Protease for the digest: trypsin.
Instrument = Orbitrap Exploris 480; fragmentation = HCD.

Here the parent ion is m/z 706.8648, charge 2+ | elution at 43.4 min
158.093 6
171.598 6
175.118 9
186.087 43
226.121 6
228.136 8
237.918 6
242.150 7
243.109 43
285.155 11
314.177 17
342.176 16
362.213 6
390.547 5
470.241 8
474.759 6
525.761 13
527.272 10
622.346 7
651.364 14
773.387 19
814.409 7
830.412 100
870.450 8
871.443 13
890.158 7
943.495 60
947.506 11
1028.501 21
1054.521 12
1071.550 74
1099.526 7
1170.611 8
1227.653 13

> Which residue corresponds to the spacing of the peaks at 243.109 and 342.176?
The distance between the peaks is 99.067, which fits the residue mass of valine (V), 99.068.

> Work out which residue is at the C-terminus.
Arginine (R)

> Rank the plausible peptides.
* NAGVQIGGSGPNSVR [0.99]

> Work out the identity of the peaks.
ion	m/z
a2	158.093
y1	175.118
b2	186.087
int. VQ	228.136
int. QI	242.150
b3	243.109
int. GVQ	285.155
b4	342.176
b5	470.241
y11-H2O^2	527.272
y8	773.387
y9	830.412
y10	943.495
y11-NH3	1054.521
y11	1071.550
y12	1170.611
y13	1227.653

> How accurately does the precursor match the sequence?
Calculation gives m/z 706.8657, hence an error of -1.2 ppm.